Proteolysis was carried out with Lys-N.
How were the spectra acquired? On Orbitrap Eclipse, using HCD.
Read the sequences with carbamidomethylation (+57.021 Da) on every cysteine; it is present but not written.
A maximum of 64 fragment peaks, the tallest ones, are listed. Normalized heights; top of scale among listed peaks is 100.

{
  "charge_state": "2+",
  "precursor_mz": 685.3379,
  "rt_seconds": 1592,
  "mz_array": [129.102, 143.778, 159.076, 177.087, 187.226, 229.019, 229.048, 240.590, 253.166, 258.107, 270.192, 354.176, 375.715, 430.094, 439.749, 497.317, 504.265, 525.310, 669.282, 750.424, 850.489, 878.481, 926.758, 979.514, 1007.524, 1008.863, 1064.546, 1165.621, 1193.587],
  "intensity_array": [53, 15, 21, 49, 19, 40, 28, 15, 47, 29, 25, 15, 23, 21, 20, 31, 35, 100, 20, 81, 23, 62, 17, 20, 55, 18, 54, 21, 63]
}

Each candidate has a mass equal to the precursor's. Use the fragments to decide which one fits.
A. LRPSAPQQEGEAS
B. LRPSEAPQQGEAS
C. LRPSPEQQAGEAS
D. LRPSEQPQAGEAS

Option: A; peptide: LRPSAPQQEGEAS. Match counts for b and y ions: 11 for A, 6 for B, 6 for C and 6 for D.

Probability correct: 0.99
Ions assigned: 159.076 y2-H2O+, 177.087 y2+, 253.166 b2-NH3+, 258.107 int(QE), 270.192 b2+, 354.176 int(PQQ), 375.715 b7++, 439.749 b8++, 497.317 a5+, 504.265 b9++, 525.310 b5+, 669.282 int(PQQEGE), 750.424 b7+, 850.489 a8+, 878.481 b8+, 1007.524 b9+, 1064.546 b10+, 1193.587 b11+